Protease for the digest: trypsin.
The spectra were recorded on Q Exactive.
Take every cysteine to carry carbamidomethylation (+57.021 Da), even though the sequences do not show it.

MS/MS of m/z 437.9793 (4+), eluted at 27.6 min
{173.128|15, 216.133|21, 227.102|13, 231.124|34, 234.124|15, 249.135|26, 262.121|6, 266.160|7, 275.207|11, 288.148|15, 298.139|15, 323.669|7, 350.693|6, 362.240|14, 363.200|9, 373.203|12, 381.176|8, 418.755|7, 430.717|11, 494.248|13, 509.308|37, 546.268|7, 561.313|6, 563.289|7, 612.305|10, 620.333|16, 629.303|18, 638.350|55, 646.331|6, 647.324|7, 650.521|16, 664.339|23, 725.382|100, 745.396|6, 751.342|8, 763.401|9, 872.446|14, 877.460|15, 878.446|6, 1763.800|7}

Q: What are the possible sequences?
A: KHPEATVNFSEFSKK (99%)

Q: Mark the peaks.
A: [(725.382, "y6+"), (638.350, "y5+"), (509.308, "y4+"), (249.135, "b2-NH3+"), (664.339, "b6+"), (216.133, "internal-SK"), (620.333, "y5-H2O+"), (877.460, "b8+"), (298.139, "internal-PEA"), (872.446, "y7+"), (362.240, "y3+"), (227.102, "internal-PE"), (373.203, "b7-H2O++"), (430.717, "b8-NH3++"), (275.207, "y2+"), (363.200, "y6++"), (763.401, "b7+"), (647.324, "b6-NH3+"), (323.669, "b6-H2O++"), (546.268, "b5-NH3+"), (563.289, "b5+"), (266.160, "b2+"), (745.396, "b7-H2O+"), (646.331, "b6-H2O+")]

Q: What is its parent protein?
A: High mobility group box 1 (HMGB1, W5XJB1, Carassius auratus), residues 29 to 43 (other genes whose proteins hold it: 3).